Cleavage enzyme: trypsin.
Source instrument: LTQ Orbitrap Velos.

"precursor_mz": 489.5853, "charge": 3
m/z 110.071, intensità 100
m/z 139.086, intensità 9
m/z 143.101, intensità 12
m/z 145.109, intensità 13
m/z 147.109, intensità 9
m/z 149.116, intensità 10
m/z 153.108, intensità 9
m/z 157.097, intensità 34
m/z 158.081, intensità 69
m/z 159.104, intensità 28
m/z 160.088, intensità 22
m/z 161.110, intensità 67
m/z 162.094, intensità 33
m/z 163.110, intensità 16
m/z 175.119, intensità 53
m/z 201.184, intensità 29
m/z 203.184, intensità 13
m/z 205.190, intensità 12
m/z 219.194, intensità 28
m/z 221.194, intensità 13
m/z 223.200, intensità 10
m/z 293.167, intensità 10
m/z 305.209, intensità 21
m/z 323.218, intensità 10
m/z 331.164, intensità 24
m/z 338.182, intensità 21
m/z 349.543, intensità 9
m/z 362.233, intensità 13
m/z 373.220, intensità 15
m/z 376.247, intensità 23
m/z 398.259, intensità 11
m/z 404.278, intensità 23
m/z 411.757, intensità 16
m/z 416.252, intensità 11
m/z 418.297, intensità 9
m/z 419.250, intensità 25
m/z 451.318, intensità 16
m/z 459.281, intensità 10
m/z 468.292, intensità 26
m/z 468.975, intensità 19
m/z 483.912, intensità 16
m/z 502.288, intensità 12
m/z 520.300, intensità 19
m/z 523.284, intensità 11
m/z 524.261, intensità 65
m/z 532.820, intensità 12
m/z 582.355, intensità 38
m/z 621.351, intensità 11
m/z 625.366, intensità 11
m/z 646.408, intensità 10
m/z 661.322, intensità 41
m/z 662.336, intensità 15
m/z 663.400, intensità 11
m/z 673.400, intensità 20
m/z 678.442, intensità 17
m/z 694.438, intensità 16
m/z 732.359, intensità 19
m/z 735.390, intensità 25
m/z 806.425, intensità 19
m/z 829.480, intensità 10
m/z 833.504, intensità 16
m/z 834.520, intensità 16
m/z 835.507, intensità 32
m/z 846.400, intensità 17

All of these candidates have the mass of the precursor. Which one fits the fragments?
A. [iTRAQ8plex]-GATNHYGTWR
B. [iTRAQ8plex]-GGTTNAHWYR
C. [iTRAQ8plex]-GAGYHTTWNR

The answer is B.

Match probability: 99%
Explained peaks: 110.071 -> H immonium, 524.261 -> y3, 175.119 -> y1, 661.322 -> y4, 735.390 -> b5, 419.250 -> b2, 331.164 -> y4 2+, 338.182 -> y2, 806.425 -> b6, 732.359 -> y5, 520.300 -> b3, 846.400 -> y6, 483.912 -> prec-NH3 3+, 362.233 -> b1, 502.288 -> b3-H2O, 621.351 -> b4